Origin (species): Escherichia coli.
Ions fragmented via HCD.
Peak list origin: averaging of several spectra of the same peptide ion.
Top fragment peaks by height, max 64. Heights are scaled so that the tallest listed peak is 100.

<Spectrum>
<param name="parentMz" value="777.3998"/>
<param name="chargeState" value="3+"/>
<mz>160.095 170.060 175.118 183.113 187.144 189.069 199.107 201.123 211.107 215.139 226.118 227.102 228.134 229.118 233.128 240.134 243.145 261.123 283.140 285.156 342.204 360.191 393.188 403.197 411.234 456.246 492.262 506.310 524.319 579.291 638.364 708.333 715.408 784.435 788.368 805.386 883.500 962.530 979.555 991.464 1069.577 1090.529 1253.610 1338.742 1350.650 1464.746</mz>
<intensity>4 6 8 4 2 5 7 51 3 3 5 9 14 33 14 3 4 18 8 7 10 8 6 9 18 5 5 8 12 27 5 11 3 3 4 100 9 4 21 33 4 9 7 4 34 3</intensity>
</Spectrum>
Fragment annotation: 175.118 y(1), 199.107 int PE-CO, 201.123 a(2), 211.107 b(2)-H2O, 227.102 int PE, 228.134 int LN, 229.118 b(2), 233.128 int PY-CO, 261.123 int PY, 283.140 int NPA, 342.204 b(3), 360.191 int PYV, 393.188 y(3), 403.197 y(7)^2, 456.246 b(4), 492.262 y(4), 579.291 y(5), 708.333 y(6), 805.386 y(7), 962.530 b(9)-H2O, 991.464 y(8), 1090.529 y(9), 1350.650 y(11)
Match: DILNPAN[Deamidated]KLPYVWPESVSMR
P(correct): 0.90
Other possibilities: DILN[Deamidated]PANKLPYVWPESVSMR (0.10)
The site of the modification is ambiguous.
Chemical formula: C106H164N26O31S; Monoisotopic mass: 2329.1777 Da; Intensity explained: 75%; Cleavages seen: 12 of 19; From protein: Acetolactate synthase isozyme 3 large subunit (ilvI, P00893); Species: Escherichia coli; Stretches of unproven order: D1-I2, P5-L9, P10-Y11, S18-M19